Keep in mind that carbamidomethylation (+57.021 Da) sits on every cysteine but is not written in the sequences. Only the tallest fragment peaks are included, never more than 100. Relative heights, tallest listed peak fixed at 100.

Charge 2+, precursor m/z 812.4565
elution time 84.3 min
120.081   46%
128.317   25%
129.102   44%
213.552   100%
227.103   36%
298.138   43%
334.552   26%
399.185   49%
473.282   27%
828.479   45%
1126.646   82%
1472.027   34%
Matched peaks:
y(4)	473.28
y(7) +LLE	828.48
y(9) +QK[Acetyl]	1126.65
b(4)	399.19
int PEA	298.14
Leading candidate: TPEAVQK[Acetyl]LLEQGLR
Match confidence: high, 90%
PTMs: acetylation on K7 | Monoisotopic mass: 1622.8992 Da | Error: -0.4 ppm | Explained intensity: 44% | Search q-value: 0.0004 | Residues whose order the peaks leave open: T1-A4, Q6-K7, L8-E10, Q11-R14

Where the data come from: Derived from Homo sapiens. The sample: strain: SGBS; material: differentiating adipocytes (cells); treatment: adipogenic differentiation; extract: acetyl-lysine immunoaffinity enriched peptides. The protein sample was treated with trypsin for digestion. Instrument for these spectra: Q Exactive HF.